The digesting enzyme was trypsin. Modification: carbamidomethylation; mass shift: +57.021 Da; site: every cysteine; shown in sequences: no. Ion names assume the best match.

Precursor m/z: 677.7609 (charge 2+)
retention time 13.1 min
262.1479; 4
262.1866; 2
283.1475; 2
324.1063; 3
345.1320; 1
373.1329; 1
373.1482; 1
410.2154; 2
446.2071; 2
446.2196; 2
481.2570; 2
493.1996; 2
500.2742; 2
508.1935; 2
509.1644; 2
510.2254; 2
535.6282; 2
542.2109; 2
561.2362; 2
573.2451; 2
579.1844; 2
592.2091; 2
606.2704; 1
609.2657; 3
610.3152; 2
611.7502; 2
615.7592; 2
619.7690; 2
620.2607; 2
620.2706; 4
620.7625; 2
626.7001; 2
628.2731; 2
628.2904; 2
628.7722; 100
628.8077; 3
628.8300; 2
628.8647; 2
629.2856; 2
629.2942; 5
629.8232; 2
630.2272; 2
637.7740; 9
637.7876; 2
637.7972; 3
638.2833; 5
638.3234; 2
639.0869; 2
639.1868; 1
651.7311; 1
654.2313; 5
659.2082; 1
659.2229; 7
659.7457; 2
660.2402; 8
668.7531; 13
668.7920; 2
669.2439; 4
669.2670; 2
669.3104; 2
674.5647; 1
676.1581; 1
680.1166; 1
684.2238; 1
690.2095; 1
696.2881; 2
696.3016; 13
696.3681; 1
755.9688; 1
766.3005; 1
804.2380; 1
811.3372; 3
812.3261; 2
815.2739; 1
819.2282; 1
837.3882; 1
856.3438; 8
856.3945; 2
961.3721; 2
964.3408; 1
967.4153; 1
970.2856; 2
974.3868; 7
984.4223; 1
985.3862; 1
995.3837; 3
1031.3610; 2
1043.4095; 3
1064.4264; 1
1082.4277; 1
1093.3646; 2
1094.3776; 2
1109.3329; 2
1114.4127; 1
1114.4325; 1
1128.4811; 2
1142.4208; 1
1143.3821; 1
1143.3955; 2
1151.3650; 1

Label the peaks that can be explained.
262.1479  y2
283.1475  b3-H3PO4
324.1063  int(RS[Phospho])
446.2196  b4-H3PO4
561.2362  b5-H3PO4
609.2657  y5
628.7722  precursor-H3PO4++
659.2229  b5
668.7531  precursor-H2O++
669.2439  precursor-NH3++
696.3016  y6
811.3372  y7
815.2739  b7-H2O
964.3408  b8
974.3868  y8
995.3837  b9-H3PO4
1043.4095  y9-H3PO4
1082.4277  b10-H3PO4
1093.3646  b9
1094.3776  b9 iso1

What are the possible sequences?
GRS[Phospho]YDSSMESR, probability 99%

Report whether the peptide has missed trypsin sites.
Uncut after R2; total 1.

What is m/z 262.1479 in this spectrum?
m/z 262.1479 is y2: the last 2 residues (SR), charge 1+.

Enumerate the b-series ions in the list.
b5, b8 and b9.

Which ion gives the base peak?
m/z 628.7722 is labelled precursor-H3PO4++, which refers to the whole peptide after loss of phosphoric acid.